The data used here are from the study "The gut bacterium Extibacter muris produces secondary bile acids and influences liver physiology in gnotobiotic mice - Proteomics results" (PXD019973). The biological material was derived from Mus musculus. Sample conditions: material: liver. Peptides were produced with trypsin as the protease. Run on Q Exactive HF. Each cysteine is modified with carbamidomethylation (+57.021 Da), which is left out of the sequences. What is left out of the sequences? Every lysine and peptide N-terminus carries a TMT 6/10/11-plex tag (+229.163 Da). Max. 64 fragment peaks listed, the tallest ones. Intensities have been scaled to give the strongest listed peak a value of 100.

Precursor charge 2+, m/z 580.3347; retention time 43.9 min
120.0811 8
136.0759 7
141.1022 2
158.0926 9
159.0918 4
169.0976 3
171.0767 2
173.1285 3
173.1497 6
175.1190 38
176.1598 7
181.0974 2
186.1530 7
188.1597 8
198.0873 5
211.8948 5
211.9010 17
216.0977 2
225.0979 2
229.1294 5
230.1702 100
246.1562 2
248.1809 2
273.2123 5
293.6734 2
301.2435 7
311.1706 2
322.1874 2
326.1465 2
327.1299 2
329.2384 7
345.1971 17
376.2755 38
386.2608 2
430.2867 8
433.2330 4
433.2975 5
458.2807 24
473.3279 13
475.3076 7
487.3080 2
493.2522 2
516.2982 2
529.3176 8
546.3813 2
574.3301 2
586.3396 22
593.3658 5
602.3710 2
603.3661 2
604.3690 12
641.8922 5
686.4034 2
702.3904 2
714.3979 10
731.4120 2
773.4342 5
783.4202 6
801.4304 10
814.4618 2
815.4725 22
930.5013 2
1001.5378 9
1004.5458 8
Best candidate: DLQQSIAR
Confidence: firm, 99%
Alternatives: nothing close
Mods: only the fixed ones | Error: -1.0 ppm | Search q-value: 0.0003 | Protein's organism: Mus musculus | Observed mass: 1158.655 Da
Assignments:
m/z 175.1190: y1
m/z 246.1562: y2
m/z 574.3301: y5
m/z 702.3904: y6
m/z 815.4725: y7
m/z 345.1971: b1
m/z 458.2807: b2
m/z 586.3396: b3
m/z 714.3979: b4
m/z 801.4304: b5
m/z 158.0926: y1-NH3
m/z 229.1294: y2-NH3
m/z 783.4202: b5-H2O
m/z 430.2867: a2
m/z 686.4034: a4
m/z 773.4342: a5
m/z 230.1702: tag ion